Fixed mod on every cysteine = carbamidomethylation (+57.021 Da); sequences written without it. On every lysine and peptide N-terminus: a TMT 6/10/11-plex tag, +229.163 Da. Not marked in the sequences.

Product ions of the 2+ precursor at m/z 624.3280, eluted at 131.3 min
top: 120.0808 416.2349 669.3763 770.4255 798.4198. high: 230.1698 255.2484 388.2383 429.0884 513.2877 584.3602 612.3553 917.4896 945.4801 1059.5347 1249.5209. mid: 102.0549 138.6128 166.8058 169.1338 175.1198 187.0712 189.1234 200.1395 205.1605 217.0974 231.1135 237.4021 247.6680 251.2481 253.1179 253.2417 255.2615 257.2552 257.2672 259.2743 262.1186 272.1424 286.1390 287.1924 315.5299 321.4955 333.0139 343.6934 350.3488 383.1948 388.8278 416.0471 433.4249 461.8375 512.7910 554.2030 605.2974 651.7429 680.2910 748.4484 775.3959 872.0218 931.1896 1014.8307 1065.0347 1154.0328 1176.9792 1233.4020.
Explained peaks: 102.0549 Imm-E, 120.0808 Imm-F, 187.0712 internal-GE, 189.1234 y2, 230.1698 intact tag, 262.1186 internal-FN, 286.1390 y3-NH3, 287.1924 b1, 383.1948 internal-EPVG, 388.2383 a2, 416.2349 b2, 513.2877 b3, 584.3602 a4, 612.3553 b4, 669.3763 b5, 770.4255 a6, 798.4198 b6, 917.4896 a7, 945.4801 b7, 1059.5347 b8
Possible identities:
* GEPVGEFNLG (secure, 99%)
Chemical formula: C53[13C]4H87N12[15N]O18; Calculated mass: 1246.6397 Da; Mass error: +1.4 ppm; Bond coverage: 8 of 9; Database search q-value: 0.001; Protein's organism: Cyprinodon variegatus; Neutral mass: 1246.641 Da; Stretches of unproven order: L9-G10

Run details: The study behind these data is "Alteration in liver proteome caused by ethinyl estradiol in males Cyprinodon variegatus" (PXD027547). The material is from Cyprinodon variegatus. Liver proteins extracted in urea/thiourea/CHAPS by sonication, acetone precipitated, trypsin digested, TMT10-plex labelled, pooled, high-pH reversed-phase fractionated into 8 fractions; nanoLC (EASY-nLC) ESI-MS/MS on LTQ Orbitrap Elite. Conditions of this sample: run type: fraction series; material: liver; sex: male; TMT mix: 5 ethinyl estradiol 100 ng/L pools and 5 solvent control (DMSO) pools; time: 7 days exposure. enzyme=trypsin. Spectra from LTQ Orbitrap Elite.